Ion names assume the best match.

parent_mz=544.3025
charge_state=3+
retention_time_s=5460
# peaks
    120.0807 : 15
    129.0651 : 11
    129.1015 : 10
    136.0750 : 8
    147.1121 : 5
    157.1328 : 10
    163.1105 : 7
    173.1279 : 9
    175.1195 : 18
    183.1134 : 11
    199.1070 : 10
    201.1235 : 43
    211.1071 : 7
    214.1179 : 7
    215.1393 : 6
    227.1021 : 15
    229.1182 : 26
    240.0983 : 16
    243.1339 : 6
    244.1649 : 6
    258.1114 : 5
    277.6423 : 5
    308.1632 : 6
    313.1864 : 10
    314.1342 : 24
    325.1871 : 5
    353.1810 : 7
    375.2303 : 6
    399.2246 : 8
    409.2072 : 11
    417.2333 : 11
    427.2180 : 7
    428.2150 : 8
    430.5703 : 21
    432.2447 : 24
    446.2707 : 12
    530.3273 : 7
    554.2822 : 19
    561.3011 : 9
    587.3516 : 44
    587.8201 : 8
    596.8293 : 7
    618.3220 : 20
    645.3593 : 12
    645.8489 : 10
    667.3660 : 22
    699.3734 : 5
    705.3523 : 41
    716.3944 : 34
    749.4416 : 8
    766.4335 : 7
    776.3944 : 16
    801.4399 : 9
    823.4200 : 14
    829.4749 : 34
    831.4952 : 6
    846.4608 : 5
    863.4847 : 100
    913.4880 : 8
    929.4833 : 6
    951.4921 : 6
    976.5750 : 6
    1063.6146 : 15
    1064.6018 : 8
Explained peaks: 863.4847 is y7+, 201.1235 is a2+, 229.1182 is b2+, 314.1342 is internal PES, 432.2447 is y7++, 667.3660 is y5+, 430.5703 is y11+++, 554.2822 is y4+, 175.1195 is y1+, 1063.6146 is y9+, 645.3593 is y11++, 587.8201 is y10-H2O++, 427.2180 is internal LPES, 211.1071 is b2-H2O+, 596.8293 is y10++, 766.4335 is y6+, 976.5750 is y8+, 846.4608 is y7-NH3+, 277.6423 is y4++
Hits:
  EVLPESLPVLHNQR, near certain
Molecular formula: C72H119N21O22 | Matched intensity: 42% | Bonds covered: 10 of 13 | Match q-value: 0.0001 | Neutral mass: 1629.886 Da | Order taken from the database: E1-V2, H11-Q13
Probable second peptide in the scan: ALQDLENAASGDATVR, 3+, precursor 544.27. Ions: 313.1864 is b3+, 428.2150 is b4+, 446.2707 is y4+, 561.3011 is y5+, 618.3220 is y6+, 705.3523 is y7+, 776.3944 is y8+

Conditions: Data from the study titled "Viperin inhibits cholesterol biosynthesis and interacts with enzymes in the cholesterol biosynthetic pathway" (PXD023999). The sample originates from Homo sapiens. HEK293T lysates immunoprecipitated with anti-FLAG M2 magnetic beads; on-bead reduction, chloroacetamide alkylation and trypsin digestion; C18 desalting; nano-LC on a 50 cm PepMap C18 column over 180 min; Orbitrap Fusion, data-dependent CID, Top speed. Conditions of this sample: strain: HEK293T; material: cells; genotype: 3x-FLAG empty vector; treatment: anti-FLAG pull-down; extract: anti-FLAG immunoprecipitation. Cleaved with trypsin. Measured on Orbitrap Fusion (HCD).